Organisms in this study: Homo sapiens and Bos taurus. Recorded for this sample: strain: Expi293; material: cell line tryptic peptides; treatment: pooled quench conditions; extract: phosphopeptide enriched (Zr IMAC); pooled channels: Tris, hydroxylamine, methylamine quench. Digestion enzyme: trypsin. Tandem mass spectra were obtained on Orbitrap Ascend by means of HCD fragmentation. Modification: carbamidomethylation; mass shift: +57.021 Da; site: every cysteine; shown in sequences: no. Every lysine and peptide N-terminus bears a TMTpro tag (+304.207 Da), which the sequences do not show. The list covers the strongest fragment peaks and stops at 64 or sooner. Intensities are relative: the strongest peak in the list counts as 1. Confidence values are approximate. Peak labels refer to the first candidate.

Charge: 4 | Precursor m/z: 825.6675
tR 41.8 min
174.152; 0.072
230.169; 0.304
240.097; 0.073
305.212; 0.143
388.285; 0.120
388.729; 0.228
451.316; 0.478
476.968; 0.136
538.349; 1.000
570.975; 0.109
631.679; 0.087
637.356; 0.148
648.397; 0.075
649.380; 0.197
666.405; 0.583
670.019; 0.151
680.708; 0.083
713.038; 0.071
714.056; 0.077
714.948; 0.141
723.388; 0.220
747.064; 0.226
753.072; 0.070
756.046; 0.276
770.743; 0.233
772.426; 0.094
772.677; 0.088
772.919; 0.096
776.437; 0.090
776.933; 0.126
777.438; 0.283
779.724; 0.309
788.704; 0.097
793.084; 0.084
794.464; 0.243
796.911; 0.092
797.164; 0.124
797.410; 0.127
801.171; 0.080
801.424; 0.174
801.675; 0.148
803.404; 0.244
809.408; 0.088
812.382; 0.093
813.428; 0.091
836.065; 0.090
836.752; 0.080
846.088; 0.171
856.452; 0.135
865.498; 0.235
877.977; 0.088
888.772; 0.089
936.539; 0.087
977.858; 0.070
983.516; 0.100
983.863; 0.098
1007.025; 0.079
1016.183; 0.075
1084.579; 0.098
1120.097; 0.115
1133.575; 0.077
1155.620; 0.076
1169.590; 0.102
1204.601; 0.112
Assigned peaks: y(1) (451.32) | y(2) (538.35) | y(3) (666.41) | y(4) (794.46) | y(5) (865.50) | y(6) (936.54) | b(5)++ (714.95) | b(5)+++ (476.97) | b(7)+++ (570.98) | b(12)+++ (788.70) | b(13)+++ (812.38) | b(14)+++ (836.07) | y(3)-H2O (648.40) | y(3)-NH3 (649.38) | y(4)-NH3 (777.44) | y(4)-H2O++ (388.73) | b(12)-H3PO4++ (1133.58) | b(14)-H3PO4++ (1204.60) | precursor-H3PO4++++ (801.17) | tag ion (305.21) | precursor-H3PO4++++ 13C (801.42) | precursor-H3PO4++++ 13C2 (801.68)
Interpretation: KSKGDS[Phospho]DIS[Phospho]DEEAAQQSK
Probability correct: 80%
Other possibilities: KS[Phospho]KGDS[Phospho]DISDEEAAQQSK, probability 5%
Protein: Zinc finger CCCH domain-containing protein 13 (ZC3H13, Q5T200)
Measured neutral mass: 3298.641 Da